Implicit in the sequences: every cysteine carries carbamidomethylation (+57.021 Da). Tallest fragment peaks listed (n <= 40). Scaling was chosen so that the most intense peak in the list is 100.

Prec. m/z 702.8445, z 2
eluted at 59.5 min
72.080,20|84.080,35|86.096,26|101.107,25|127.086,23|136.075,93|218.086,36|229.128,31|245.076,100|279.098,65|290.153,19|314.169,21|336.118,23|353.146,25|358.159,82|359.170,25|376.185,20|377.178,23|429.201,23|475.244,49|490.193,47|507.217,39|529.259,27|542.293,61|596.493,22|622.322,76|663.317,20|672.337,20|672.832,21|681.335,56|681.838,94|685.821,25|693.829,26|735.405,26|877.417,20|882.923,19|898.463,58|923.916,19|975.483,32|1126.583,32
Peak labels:
- y3, 376.185
- y4, 475.244
- y5, 622.322
- y6, 735.405
- y7, 898.463
- y9, 1126.583
- b2, 279.098
- b3, 336.118
- b4, 507.217
- b4-NH3, 490.193
- precursor-H2O^2, 693.829
- Imm-V, 72.080
- Imm-K-NH3, 84.080
- Imm-L/I, 86.096
- Imm-K, 101.107
- Imm-Y, 136.075
Candidate peptides:
1. YDGK(+43.01)YLFVNDK - 0.90
Modified residues: carbamylation on K4 | Theoretical neutral mass: 1403.6721 Da | Error: +1.6 ppm | Explained intensity: 44% | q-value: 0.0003 | Protein: Nitrous-oxide reductase (nosZ, I3R9L6) | Residues: 179-189 | Residues whose order the peaks leave open: Y1-D2, N9-K11

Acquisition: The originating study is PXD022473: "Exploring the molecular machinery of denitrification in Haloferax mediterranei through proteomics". The sample was taken from Haloferax mediterranei ATCC 33500. Sample details: strain: R-4 (ATCC 33500); material: membrane fraction (detergent micelles); genotype: wild type; treatment: anaerobic with 50 mM nitrate (denitrifying); time: 6 days anaerobic incubation; medium: 20% salt water with 0.5% yeast extract; extract: Triton X-100 solubilised membrane proteins; method: reversed-phase peptide LC, positive ESI QTOF, Auto MS/MS. Cleavage enzyme: trypsin. Peptides were fragmented with CID.